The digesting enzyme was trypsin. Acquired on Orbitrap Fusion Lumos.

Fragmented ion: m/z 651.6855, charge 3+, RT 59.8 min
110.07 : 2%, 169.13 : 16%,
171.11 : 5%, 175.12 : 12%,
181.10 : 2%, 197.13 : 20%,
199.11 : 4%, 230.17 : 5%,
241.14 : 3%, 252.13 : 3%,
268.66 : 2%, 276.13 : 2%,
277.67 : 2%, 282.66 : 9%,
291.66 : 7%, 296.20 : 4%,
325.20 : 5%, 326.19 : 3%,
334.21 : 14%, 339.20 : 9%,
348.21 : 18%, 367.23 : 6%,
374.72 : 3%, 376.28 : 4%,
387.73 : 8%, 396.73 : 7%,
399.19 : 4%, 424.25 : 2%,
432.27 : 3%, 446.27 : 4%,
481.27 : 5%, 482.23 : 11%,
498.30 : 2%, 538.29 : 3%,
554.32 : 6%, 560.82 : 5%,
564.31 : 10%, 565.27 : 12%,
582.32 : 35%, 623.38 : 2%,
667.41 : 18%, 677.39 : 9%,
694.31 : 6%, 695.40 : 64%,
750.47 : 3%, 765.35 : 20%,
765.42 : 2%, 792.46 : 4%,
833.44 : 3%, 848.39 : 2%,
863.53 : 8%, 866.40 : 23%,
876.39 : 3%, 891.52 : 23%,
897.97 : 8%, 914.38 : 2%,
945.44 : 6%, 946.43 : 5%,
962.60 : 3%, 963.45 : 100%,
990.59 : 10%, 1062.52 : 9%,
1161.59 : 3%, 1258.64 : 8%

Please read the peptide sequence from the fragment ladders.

Charge 3+ and m/z 651.6855 put the neutral mass of the precursor at 1952.035 Da.

y series, reading in from the C-terminus, initial value water plus a proton (19.018):
y1 175.12: +156.10 = R
y ion 565.27: +390.15 = a gap of unknown composition
y ion 694.31: +129.04 = E
y ion 765.35: +71.04 = A
y ion 866.40: +101.05 = T
y ion 963.45: +97.05 = P
y ion 1062.52: +99.07 = V
y ion 1161.59: +99.07 = V
y ion 1258.64: +97.05 = P
Taking the last y ion from MH+ leaves 694.40 = a gap of unknown composition

We read the b series from the N-terminus, starting from a proton (1.007):
b1 367.23: +366.22 = H with the terminal +229.16
b2 424.25: +57.02 = G
b3 481.27: +57.02 = G
b4 582.32: +101.05 = T
b5 695.40: +113.08 = L/I
b6 792.46: +97.06 = P
b7 891.52: +99.06 = V
b8 990.59: +99.07 = V

Result: [+229.1629]-HGGTLPVVPTAE[390.15 Da]R, incomplete where a mass is shown. L stands for leucine or isoleucine, which have the same mass.

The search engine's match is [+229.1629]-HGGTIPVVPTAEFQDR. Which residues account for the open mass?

FQD weighs 390.154, for the gap of 390.15.
The whole peptide comes to 1952.032 Da, against 1952.035 measured.

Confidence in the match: very high, 99%
Peak identities:
- 963.45: y8
- 695.40: b5
- 582.32: b4
- 866.40: y7
- 891.52: b7
- 197.13: PV internal
- 765.35: y6
- 348.21: b5++
- 667.41: a5
- 169.13: PV-CO internal
- 175.12: y1
- 565.27: y4
- 482.23: y8++
- 990.59: b8
- 564.31: b4-H2O
- 1062.52: y9
- 339.20: b5-H2O++
- 677.39: b5-H2O
- 282.66: b4-H2O++
- 1258.64: y11
- 387.73: b6-H2O++
- 863.53: a7
- 291.66: b4++
- 396.73: b6++
- 554.32: a4
- 945.44: y8-H2O
- 694.31: y5
- 367.23: b1
- 481.27: b3
- 230.17: whole tag
- 946.43: y8-NH3
- 171.11: PT-CO internal
- 792.46: b6
- 296.20: PVV internal
- 446.27: b7++
- 399.19: PTAE internal
- 199.11: PT internal
- 962.60: a8
- 1161.59: y10
- 241.14: b3++
- 424.25: b2
- 276.13: FQ internal
- 110.07: Imm-H
- 848.39: y7-H2O
- 181.10: PT-H2O internal